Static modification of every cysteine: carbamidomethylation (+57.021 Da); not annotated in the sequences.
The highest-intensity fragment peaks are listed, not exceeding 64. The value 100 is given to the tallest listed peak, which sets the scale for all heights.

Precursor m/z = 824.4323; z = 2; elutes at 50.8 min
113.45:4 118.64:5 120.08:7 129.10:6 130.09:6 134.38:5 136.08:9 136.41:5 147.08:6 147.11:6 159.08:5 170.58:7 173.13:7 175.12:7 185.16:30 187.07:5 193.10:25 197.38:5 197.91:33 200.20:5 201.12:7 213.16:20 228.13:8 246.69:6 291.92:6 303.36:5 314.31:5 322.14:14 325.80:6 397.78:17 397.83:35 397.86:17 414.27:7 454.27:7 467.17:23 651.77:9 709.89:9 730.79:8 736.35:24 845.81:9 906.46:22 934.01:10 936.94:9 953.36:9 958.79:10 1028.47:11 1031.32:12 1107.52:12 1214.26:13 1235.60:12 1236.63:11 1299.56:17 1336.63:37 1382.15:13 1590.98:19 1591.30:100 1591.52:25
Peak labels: 147.11 [y1], 467.17 [y3], 736.35 [y6], 906.46 [y8], 1107.52 [y10], 1235.60 [y12], 1336.63 [y13], 213.16 [b2], 129.10 [y1-18], 130.09 [y1-17], 185.16 [a2], 228.13 [int. GIG]
Putative peptide: VLVTGANSGIGLVCCK
P(correct): 99%
PTMs: only the fixed ones; Molecular formula: C69H122N20O22S2; Calculated mass: 1646.8484 Da; Matched intensity: 27%; Cleavages seen: 8 of 15; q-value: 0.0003; From protein: Putative short chain dehydrogenase (A0A3Q0KSL7); Residues the ladder does not order: V1-L2, G5-A6, N7-S8, G9-I10, G11-V13

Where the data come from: The material is from Schistosoma mansoni. Enzyme: trypsin. Instrument for these spectra: Q Exactive HF.